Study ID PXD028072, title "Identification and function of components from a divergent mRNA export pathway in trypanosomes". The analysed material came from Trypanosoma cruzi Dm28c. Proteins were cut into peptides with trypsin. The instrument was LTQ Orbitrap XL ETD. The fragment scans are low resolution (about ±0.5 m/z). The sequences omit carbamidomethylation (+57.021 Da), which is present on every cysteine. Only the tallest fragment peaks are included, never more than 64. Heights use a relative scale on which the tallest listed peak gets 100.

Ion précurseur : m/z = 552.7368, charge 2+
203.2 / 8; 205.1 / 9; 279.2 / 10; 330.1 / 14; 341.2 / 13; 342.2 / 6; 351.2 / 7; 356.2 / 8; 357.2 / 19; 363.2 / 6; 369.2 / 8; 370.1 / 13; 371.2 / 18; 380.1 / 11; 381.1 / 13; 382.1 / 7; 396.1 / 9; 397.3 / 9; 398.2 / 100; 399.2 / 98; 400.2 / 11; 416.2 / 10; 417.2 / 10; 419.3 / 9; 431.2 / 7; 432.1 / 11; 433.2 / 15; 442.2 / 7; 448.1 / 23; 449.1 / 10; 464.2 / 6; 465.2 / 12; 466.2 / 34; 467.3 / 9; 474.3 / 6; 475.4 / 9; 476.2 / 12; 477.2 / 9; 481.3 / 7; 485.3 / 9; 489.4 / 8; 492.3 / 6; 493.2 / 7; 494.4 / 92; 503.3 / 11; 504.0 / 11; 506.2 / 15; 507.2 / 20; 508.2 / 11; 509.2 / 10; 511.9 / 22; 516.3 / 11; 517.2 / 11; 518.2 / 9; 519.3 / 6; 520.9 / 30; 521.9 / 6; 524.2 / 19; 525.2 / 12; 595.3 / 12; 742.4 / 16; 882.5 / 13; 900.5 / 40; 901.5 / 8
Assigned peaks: 351.2 [y3]; 466.2 [y4]; 595.3 [y5]; 742.4 [y6]; 900.5 [y8]; 524.2 [y9++]; 205.1 [b2]; 363.2 [b4]; 492.3 [b5-H2O]; 467.3 [y4 M+1]; 901.5 [y8 M+1]
Best candidate: GM[Oxidation]GTFEDGFK (secure, 99%)
Calculated monoisotopic mass: 1103.4594 Da
Matched intensity: 16%
Precursor neutral mass: 1103.459 Da
Order not fixed by the main ion series: G3-T4, G8-K10